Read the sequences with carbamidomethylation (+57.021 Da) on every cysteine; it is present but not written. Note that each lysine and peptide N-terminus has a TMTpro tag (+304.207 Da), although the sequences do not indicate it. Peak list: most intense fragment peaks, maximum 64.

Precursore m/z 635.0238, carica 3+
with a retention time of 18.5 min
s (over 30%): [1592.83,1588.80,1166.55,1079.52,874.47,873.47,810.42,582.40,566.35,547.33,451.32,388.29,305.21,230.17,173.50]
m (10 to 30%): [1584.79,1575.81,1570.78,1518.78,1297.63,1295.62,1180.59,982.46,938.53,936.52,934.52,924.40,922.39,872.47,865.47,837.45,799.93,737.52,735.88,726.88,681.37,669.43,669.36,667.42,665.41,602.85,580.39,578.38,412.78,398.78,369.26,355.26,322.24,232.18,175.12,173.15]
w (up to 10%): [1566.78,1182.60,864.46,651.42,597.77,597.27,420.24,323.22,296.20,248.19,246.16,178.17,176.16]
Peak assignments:
  451.32 y1 +K
  566.35 y2 +D
  681.37 y3 +D
  810.42 y4 +E
  982.46 y6 +GD
  1079.52 y7 +P
  1166.55 y8 +S
  737.52 b1 +K
  369.26 b1^2
  412.78 b2^2 +S
  547.33 b5^2 +PGD
  669.36 b7^2 +ED
  726.88 b8^2 +D
  602.85 b6-H2O^2
  305.21 cleaved tag
Sequences that fit:
1. KSPGDEDDK (99%)
Formula: C63[13C]21H138N14[15N]6O28
Protein match: Hepatoma-derived growth factor-related protein 3 (Hdgfl3, Q923W4)
Position in protein: 160-168
Measured neutral mass: 1902.050 Da
Residues whose order the peaks leave open: G4-D5

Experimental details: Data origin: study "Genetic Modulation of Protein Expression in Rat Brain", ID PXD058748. Organism of origin: Rattus norvegicus. Experimental condition: material: whole brain. enzyme=trypsin. Peptides were fragmented with HCD and the spectra were recorded on Orbitrap Fusion.